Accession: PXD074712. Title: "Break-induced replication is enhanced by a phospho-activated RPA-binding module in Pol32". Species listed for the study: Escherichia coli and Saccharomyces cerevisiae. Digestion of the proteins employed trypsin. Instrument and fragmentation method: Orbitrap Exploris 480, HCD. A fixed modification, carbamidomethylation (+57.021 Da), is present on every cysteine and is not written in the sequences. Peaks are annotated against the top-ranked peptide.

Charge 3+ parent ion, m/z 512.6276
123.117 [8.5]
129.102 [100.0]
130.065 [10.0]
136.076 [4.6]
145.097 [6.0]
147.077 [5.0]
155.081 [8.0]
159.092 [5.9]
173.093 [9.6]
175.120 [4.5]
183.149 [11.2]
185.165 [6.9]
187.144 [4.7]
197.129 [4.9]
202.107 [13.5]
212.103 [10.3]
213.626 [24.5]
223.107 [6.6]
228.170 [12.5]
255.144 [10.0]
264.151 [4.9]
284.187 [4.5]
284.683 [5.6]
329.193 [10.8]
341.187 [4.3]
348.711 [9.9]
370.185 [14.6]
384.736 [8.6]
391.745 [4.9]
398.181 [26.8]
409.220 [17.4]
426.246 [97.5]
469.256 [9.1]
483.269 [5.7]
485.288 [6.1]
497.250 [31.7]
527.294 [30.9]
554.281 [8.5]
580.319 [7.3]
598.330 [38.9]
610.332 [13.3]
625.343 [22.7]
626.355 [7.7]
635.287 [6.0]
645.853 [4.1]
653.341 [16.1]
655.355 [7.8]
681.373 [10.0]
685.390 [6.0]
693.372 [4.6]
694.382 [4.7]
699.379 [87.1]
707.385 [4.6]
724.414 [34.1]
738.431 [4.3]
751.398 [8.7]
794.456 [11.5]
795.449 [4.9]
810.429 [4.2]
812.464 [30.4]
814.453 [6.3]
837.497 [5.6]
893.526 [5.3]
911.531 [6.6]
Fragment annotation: {"175.120": "y1", "329.193": "y3", "426.246": "y4", "213.626": "y4++", "527.294": "y5", "264.151": "y5++", "598.330": "y6", "699.379": "y7", "812.464": "y8", "911.531": "y9", "228.170": "b2", "625.343": "b6", "724.414": "b7", "837.497": "b8", "255.144": "y2-NH3", "409.220": "y4-NH3", "580.319": "y6-H2O", "341.187": "y7-H2O++", "794.456": "y8-H2O", "893.526": "y9-H2O", "645.853": "y13-H2O++", "707.385": "b7-NH3", "145.097": "int. TA-CO", "155.081": "int. PG", "173.093": "int. TA", "212.103": "int. PGG", "398.181": "int. PGGW", "497.250": "int. PGGWV", "610.332": "int. PGGWVI", "159.092": "imm W"}
Rank 1: VKPGGWVITATPGPR
Certainty: 98%
Bond coverage: 9 of 14
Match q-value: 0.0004
Protein: 23S rRNA (guanine(745)-N(1))-methyltransferase (rlmA, P36999)
Species: Escherichia coli
Neutral mass: 1534.861 Da